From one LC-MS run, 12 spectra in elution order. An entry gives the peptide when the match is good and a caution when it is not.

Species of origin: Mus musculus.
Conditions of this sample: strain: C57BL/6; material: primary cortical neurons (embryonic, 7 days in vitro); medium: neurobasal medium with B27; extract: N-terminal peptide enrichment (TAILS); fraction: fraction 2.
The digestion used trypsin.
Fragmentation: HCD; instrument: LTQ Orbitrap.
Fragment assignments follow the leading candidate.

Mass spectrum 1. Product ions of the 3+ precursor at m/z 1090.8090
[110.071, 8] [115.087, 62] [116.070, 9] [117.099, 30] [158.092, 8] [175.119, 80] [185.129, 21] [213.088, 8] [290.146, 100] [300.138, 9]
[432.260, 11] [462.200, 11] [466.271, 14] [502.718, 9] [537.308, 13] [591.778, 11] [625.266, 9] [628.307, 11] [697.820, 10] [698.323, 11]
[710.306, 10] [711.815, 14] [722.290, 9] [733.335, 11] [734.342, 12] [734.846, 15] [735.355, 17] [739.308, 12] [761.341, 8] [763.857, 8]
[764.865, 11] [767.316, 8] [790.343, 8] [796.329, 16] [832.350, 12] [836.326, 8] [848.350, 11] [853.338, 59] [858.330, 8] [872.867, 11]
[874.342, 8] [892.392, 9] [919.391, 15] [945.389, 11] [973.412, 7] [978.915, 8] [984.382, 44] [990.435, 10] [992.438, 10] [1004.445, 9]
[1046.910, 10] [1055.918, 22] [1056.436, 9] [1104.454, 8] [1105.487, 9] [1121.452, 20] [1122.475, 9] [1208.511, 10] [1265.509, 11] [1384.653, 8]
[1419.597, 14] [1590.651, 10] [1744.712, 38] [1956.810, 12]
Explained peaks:
ion	m/z
y1	175.119
y2	290.146
y4	462.200
y5	625.266
y6	739.308
y7	796.329
y8	853.338
y9	984.382
y10	1121.452
y12	1265.509
y14	1419.597
y14^2	710.306
y16^2	767.316
y17	1590.651
y19	1744.712
y19^2	872.867
y21	1956.810
y21^2	978.915
y23^2	1105.487
b7	990.435
b12^2	763.857
y1-NH3	158.092
y6-NH3	722.290
y8-NH3	836.326
b7-NH3	973.412
b11-NH3^2	697.820
a1	115.087
internal-PD	213.088
internal-PK[Dimethyl]PD	466.271
imm. H	110.071
b11-NH3^2 M+1	698.323
Top hit: [Dimethyl]-NEC[Carbamidomethyl]NQC[Carbamidomethyl]K[Dimethyl]APK[Dimethyl]PDGPGGGPGGSHMGGNYGDDR (90%)
Molecular formula: C132H204N44O48S3 | Bond coverage: 17 of 30 | Residues whose order the peaks leave open: N1-K7, P9-K10, P11-D12, G13-P14, P18-G19, G20-S21, G28-D29

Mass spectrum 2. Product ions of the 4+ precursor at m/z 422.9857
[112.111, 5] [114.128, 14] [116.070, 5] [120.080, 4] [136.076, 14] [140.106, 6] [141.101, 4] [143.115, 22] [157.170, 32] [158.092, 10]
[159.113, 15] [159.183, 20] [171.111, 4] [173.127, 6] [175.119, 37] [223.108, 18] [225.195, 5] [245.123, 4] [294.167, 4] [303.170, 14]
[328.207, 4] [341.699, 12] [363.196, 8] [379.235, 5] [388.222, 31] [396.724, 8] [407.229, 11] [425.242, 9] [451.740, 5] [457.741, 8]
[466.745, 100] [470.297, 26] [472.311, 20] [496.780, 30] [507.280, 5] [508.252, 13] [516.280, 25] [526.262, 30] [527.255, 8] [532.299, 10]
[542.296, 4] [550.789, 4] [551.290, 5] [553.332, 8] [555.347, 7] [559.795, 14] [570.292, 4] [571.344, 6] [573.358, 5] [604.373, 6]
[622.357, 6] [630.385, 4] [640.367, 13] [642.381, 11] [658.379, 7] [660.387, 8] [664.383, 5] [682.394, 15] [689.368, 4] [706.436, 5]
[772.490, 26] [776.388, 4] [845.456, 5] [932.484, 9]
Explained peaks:
ion	m/z
y1	175.119
y3	363.196
y4	526.262
y5	682.394
y5^2	341.699
y6	845.456
y7	932.484
y7^2	466.745
y8^2	516.280
y9^2	559.795
b4	470.297
b5	571.344
b6	658.379
y1-NH3	158.092
y2-NH3	245.123
y4-H2O	508.252
y5-H2O	664.383
y7-H2O^2	457.741
y8-H2O^2	507.280
y9-H2O^2	550.789
b5-H2O	553.332
b6-H2O	640.367
a1	157.170
a6	630.385
internal-SYK[Dimethyl]	407.229
internal-SYK[Dimethyl]Y	570.292
imm. Y	136.076
y9-H2O^2 M+1	551.290
Top hit: [Dimethyl]-K[Dimethyl]IGDTSVSYK[Dimethyl]YTSR (90%)
Molecular formula: C76H125N19O24 | Bond coverage: 9 of 13 | Residues whose order the peaks leave open: K1-D4, T12-S13

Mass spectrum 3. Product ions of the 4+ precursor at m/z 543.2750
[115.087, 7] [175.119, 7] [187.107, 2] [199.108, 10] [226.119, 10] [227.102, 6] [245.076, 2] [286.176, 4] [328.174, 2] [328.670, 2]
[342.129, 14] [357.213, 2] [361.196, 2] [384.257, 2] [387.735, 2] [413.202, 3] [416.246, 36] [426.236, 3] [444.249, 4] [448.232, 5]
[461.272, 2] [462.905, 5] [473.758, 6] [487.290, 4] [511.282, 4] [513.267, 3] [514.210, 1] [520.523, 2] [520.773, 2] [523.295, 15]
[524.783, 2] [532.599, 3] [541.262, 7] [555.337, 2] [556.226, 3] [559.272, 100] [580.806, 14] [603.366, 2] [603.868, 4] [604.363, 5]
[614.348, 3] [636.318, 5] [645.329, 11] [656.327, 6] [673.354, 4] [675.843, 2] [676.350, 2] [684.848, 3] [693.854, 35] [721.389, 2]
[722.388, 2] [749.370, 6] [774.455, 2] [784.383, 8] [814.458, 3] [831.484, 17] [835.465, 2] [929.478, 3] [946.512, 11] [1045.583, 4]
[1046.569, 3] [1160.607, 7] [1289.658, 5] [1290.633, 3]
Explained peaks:
ion	m/z
y1	175.119
y2	361.196
y3	448.232
y4	604.363
y6	774.455
y6^2	387.735
y7	831.484
y7^2	416.246
y8	946.512
y8^2	473.758
y9	1045.583
y9^2	523.295
y10	1160.607
y10^2	580.806
y11	1289.658
y11^2	645.329
y12^2	693.854
y12^3	462.905
b2	286.176
b3	357.213
b4	444.249
b5	559.272
b6	656.327
b6^2	328.670
b7	784.383
y7-NH3	814.458
y8-NH3	929.478
y11-H2O^2	636.318
y12-H2O^2	684.848
y13-NH3^2	749.370
b4-H2O	426.236
b5-H2O	541.262
internal-PE-CO	199.108
internal-PQ	226.119
internal-PE	227.102
internal-ED	245.076
internal-PED	342.129
internal-PEDVD	556.226
Top hit: K[Dimethyl]EASDPQPEDVDGGLK[Dimethyl]SWR (70%); or [Dimethyl]-KEASDPQPEDVDGGLK[Dimethyl]SWR (20%)
The doubt is over which residue is modified.

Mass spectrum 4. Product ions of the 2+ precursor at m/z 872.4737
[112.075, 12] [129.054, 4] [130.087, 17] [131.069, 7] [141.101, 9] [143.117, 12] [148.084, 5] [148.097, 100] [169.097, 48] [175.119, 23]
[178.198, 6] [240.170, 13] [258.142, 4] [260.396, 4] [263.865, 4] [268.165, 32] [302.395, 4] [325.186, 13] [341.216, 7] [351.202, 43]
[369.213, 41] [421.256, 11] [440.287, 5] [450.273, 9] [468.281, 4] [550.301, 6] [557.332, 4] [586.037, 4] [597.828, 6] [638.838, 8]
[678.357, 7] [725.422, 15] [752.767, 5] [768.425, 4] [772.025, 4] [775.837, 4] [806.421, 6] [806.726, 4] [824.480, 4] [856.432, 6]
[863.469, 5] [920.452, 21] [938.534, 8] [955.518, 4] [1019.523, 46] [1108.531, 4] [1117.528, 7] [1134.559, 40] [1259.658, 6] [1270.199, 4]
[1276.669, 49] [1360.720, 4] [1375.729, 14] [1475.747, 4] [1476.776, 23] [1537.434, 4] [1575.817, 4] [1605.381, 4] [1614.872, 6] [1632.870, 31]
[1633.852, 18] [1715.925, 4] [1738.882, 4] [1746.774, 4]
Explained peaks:
ion	m/z
y1	175.119
y3	421.256
y4	550.301
y5	678.357
y6	806.421
y7	920.452
y8	1019.523
y9	1134.559
b7	725.422
b8	824.480
b9	938.534
b11^2	597.828
y9-NH3	1117.528
prec-H2O^2	863.469
Top hit: PGVTVK[Dimethyl]DVNQQEFVR (80%)

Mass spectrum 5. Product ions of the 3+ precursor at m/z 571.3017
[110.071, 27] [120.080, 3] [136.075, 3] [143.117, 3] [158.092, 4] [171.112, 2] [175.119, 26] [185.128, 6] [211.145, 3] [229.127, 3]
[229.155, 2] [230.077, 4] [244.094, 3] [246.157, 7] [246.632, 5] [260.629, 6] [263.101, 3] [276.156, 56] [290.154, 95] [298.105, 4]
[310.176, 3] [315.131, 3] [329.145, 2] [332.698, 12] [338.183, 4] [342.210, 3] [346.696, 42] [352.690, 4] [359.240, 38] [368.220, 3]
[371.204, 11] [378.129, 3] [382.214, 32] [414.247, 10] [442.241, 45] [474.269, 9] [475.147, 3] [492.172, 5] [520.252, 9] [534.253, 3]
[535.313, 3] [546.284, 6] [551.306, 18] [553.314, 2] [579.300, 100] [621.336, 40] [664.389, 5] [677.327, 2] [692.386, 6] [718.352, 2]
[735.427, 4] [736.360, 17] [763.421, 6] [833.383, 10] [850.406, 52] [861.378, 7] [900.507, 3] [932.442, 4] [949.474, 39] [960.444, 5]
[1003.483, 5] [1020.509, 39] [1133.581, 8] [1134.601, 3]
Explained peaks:
ion	m/z
y1	175.119
y2	246.157
y3	359.240
y4	474.269
y5	621.336
y6	736.360
y7	850.406
y8	949.474
y9	1020.509
b3	371.204
b4	442.241
b5	579.300
b5^2	290.154
b6	692.386
b6^2	346.696
b7	763.421
b7^2	382.214
b10^2	546.284
b12^2	677.327
y1-NH3	158.092
y2-NH3	229.127
y3-NH3	342.210
y6-H2O	718.352
y7-NH3	833.383
y8-NH3	932.442
y9-NH3	1003.483
b6-NH3^2	338.183
a4	414.247
a5	551.306
a6	664.389
a7	735.427
internal-AV-CO	143.117
internal-AV	171.112
internal-LA	185.128
internal-ND	230.077
internal-DF	263.101
internal-VND	329.145
internal-DFD	378.129
internal-NDFD	492.172
imm. H	110.071
imm. F	120.080
Top hit: R[Dimethyl]GEAHLAVNDFDLAR (85%)
Molecular formula: C74H118N24O23 | Bond coverage: 12 of 14 | Residues whose order the peaks leave open: R1-E3

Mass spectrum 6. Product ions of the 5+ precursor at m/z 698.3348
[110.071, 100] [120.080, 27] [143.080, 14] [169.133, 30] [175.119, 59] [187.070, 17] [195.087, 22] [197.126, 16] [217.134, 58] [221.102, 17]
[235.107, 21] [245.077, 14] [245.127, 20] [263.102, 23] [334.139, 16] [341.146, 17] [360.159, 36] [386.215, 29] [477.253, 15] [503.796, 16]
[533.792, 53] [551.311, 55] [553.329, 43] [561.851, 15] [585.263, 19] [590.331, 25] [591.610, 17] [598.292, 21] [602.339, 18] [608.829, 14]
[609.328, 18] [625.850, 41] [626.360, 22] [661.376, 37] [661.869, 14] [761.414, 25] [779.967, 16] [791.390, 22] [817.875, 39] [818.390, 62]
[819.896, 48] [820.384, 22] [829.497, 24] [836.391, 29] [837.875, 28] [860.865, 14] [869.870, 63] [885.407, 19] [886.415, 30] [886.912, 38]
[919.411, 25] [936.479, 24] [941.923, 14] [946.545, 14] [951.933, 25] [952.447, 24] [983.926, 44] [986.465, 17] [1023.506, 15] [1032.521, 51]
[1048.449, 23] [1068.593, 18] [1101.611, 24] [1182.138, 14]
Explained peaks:
ion	m/z
y1	175.119
y3	386.215
y5	598.292
y8^2	477.253
y9^2	533.792
y10^2	590.331
y11^2	625.850
y12^2	661.376
y14^2	761.414
b2	245.077
b14^2	869.870
b15^2	919.411
b16^2	983.926
b17^2	1048.449
y8-NH3	936.479
b14-H2O^2	860.865
Top hit: DEEEESQM[Oxidation]K[Dimethyl]K[Dimethyl]SESEVEEAAAIIAQRPDNPR (35%)

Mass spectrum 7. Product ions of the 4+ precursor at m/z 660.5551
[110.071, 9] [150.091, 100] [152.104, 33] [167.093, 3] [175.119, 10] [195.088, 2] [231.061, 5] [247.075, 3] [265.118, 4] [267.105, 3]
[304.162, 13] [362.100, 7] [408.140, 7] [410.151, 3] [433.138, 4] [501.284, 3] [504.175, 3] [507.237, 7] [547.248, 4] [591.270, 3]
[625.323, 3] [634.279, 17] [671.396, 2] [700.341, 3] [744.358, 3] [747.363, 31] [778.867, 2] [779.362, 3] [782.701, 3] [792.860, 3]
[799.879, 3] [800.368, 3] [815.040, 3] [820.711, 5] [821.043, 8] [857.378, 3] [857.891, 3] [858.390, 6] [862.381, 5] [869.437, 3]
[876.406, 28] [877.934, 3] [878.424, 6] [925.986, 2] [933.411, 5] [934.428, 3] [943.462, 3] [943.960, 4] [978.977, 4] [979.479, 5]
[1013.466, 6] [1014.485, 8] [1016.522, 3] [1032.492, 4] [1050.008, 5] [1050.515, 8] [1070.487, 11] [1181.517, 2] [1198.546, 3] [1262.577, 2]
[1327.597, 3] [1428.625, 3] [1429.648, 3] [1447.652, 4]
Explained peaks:
ion	m/z
y1	175.119
y2	304.162
y4	547.248
y5	634.279
y6	747.363
y7	876.406
y8	1013.466
y8^2	507.237
y9	1070.487
y10	1198.546
y11	1327.597
y12	1428.625
y14^2	799.879
y15^2	877.934
y16^2	943.462
y17^2	978.977
y19^2	1050.008
y19^3	700.341
y7-H2O	858.390
y10-NH3	1181.517
internal-GH-CO	167.093
internal-GH	195.088
internal-DD	231.061
imm. H	110.071
y16^2 M+1	943.960
y17^2 M+1	979.479
y19^2 M+1	1050.515
Top hit: YDDM[Oxidation]AAAMK[Dimethyl]AVTEQGHELSNEER (90%)
Molecular formula: C108H171N31O42S2 | Bond coverage: 16 of 22 | Residues whose order the peaks leave open: Y1-M4, A10-V11, N20-E21

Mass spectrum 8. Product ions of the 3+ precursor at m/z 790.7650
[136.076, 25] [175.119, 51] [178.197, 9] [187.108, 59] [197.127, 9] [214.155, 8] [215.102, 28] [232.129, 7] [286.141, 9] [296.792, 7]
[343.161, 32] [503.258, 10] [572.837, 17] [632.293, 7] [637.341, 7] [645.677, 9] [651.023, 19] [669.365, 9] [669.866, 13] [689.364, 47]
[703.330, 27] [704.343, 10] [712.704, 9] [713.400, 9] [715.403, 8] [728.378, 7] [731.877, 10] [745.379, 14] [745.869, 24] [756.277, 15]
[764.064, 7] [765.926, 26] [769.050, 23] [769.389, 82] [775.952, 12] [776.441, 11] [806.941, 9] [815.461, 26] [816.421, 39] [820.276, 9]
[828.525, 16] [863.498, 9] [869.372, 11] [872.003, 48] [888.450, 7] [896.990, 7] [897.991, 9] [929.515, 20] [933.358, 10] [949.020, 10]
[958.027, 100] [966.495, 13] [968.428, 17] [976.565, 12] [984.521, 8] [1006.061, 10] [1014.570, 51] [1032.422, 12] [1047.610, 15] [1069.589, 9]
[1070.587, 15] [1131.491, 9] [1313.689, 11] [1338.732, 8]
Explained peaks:
ion	m/z
y1	175.119
y7	828.525
y9^2	572.837
y12^2	715.403
y13^2	765.926
y14^2	815.461
y15^2	872.003
y16^2	929.515
y17^2	958.027
y18^2	1014.570
b2	215.102
b3	343.161
y14-NH3^2	806.941
y17-H2O^2	949.020
y18-NH3^2	1006.061
y19-H2O^2	1069.589
a2	187.108
internal-IGD	286.141
Top hit: DVQIGDIVTVGEC[Carbamidomethyl]RPLSK[Dimethyl]TVR (80%)

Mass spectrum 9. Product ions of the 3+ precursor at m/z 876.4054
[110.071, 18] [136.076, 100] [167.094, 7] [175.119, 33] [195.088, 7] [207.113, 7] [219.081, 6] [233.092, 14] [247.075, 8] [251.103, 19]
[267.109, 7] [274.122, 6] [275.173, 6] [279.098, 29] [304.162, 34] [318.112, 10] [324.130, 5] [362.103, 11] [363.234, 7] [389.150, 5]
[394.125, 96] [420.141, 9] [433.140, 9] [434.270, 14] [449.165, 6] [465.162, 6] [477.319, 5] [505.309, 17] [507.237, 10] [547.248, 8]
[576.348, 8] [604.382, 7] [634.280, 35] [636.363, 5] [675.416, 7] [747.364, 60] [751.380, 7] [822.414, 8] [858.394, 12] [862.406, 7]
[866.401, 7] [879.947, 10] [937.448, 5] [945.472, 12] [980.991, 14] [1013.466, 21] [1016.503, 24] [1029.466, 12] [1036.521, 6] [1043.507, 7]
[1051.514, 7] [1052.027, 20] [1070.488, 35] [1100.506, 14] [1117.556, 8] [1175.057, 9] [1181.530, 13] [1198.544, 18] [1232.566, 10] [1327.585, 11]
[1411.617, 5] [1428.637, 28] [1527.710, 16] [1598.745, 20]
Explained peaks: -
Top hit: unassigned

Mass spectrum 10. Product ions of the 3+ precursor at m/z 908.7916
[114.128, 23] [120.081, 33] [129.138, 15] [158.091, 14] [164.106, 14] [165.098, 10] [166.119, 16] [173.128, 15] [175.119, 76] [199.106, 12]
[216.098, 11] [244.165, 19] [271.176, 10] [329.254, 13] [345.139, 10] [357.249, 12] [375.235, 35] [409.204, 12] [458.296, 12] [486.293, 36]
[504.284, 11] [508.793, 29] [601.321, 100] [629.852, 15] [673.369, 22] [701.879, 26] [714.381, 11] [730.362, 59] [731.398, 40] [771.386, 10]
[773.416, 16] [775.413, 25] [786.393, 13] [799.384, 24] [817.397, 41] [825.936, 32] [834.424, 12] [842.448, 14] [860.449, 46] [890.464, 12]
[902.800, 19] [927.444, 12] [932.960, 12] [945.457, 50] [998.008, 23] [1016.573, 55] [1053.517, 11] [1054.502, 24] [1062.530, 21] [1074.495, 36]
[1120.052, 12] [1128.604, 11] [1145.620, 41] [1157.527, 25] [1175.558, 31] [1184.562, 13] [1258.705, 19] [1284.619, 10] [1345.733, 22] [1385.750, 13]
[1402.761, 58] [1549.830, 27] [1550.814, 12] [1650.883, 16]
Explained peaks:
ion	m/z
y1	175.119
y3	375.235
y4	504.284
y6	731.398
y7	860.449
y8	1016.573
y8^2	508.793
y9	1145.620
y10	1258.705
y10^2	629.852
y11	1345.733
y11^2	673.369
y12	1402.761
y12^2	701.879
y13	1549.830
y13^2	775.413
y14	1650.883
y14^2	825.936
y15^2	890.464
y17^2	998.008
y18^2	1062.530
y19^2	1120.052
y20^2	1184.562
y22^2	1284.619
b2	244.165
b3	357.249
b4	486.293
b5	601.321
b6	730.362
b7	817.397
b7^2	409.204
b8	945.457
b9	1074.495
b10	1175.558
b16^2	932.960
b18^2	1054.502
y1-NH3	158.091
y2-NH3	271.176
y6-NH3	714.381
y7-H2O	842.448
y9-NH3	1128.604
y12-NH3	1385.750
y18-H2O^2	1053.517
b7-H2O	799.384
b8-H2O	927.444
b10-H2O	1157.527
a1	129.138
a3	329.254
a4	458.296
prec-H2O^3	902.800
internal-SQ	216.098
internal-ESQ	345.139
imm. F	120.081
Top hit: K[Dimethyl]SLEDESQETFGSLEK[Dimethyl]ENLESLR (65%); or [Dimethyl]-KSLEDESQETFGSLEK[Dimethyl]ENLESLR (25%)
The doubt is over which residue is modified.

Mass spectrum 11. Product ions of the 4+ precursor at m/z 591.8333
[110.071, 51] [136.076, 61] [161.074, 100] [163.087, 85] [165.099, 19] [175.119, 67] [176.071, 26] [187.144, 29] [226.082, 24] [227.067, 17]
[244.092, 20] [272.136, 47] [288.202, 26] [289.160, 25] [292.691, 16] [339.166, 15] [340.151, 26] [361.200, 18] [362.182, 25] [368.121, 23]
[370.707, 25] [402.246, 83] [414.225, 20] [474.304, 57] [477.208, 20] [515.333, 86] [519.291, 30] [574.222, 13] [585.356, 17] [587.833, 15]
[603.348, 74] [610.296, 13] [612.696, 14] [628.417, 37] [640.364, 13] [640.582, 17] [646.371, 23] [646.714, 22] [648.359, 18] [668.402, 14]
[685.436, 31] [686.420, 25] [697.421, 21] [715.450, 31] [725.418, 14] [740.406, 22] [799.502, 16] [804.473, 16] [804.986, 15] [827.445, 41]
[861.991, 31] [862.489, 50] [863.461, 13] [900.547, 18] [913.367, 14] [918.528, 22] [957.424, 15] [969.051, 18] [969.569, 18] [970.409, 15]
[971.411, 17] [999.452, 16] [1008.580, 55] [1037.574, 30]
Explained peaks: -
Top hit: unassigned

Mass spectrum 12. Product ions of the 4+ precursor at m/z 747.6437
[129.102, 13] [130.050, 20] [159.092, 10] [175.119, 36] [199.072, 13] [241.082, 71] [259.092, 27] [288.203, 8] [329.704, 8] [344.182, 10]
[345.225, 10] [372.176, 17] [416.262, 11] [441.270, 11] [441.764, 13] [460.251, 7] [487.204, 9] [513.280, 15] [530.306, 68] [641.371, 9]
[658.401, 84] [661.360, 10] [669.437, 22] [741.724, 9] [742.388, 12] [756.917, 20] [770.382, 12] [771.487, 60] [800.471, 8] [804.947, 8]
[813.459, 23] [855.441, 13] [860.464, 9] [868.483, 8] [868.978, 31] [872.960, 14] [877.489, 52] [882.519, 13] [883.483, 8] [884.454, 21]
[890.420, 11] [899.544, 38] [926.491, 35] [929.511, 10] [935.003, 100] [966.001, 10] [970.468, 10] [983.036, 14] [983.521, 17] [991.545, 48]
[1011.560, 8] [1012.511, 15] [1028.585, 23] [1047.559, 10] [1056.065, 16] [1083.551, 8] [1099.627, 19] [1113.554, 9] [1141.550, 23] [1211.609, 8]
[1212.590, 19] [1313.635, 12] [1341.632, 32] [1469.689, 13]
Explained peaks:
ion	m/z
y1	175.119
y3	345.225
y4	460.251
y8	890.420
y15^2	872.960
y16^2	966.001
b6	669.437
b7	800.471
b8	929.511
y10-H2O	1113.554
imm. W	159.092
Top hit: [Dimethyl]-K[Dimethyl]GISLNMEQWSQLK[Dimethyl]EQISDIDDAVR (40%)